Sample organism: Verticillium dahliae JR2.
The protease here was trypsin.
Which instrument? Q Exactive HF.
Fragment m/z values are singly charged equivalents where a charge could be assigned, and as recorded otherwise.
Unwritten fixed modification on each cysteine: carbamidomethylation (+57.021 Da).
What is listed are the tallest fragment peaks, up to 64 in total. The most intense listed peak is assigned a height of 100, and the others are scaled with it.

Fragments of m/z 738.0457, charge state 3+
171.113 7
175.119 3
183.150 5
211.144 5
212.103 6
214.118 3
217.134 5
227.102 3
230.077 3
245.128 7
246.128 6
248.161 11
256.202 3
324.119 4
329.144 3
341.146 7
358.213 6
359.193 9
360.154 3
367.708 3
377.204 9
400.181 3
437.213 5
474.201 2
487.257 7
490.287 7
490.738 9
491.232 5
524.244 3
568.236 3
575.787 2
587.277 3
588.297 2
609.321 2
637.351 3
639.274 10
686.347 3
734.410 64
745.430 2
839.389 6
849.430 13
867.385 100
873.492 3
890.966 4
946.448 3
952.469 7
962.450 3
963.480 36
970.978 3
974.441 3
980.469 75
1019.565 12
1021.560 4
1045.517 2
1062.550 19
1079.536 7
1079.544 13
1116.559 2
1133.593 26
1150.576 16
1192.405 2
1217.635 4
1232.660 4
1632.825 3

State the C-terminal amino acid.
Lysine, i.e. K.

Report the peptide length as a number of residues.
The peptide is 20 residues long.

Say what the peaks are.
mz,ion
248.161,y2 +TK
377.204,y3 +E
490.287,y4 +I
637.351,y5 +F
734.410,y6 +P
367.708,y6++
849.430,y7 +D
963.480,y8 +N
1062.550,y9 +V
1133.593,y10 +A
1232.660,y11 +V
171.113,b2 +AV
437.213,b4 +EH
524.244,b5 +S
639.274,b6 +D
867.385,b8 +VE
980.469,b9 +I
490.738,b9++
1079.536,b10 +V
1150.576,b11 +A
575.787,b11++
359.193,y3-H2O
946.448,y8-NH3
1045.517,y9-NH3
1116.559,y10-NH3
962.450,b9-H2O
839.389,a8
952.469,a9
214.118,internal VN
217.134,internal PF-CO
230.077,internal ND
245.128,internal PF
329.144,internal VND
358.213,internal PFI
360.154,internal DPF
400.181,internal AVND
474.201,internal NDPF
487.257,internal PFIE

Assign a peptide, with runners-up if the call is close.
AVEHSDVEIVAVNDPFIETK
Match confidence: high, 99%

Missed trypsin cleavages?
None present.

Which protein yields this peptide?
Glyceraldehyde-3-phosphate dehydrogenase (BJF96_g223, A0A2J8EG89), residues 22 to 41.

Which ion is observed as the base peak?
m/z 867.385 is identified as b8, representing the first 8 residues (AVEHSDVE), charge 1+.

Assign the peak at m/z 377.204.
m/z 377.204 represents y3, namely the last 3 residues (ETK), charge 1+.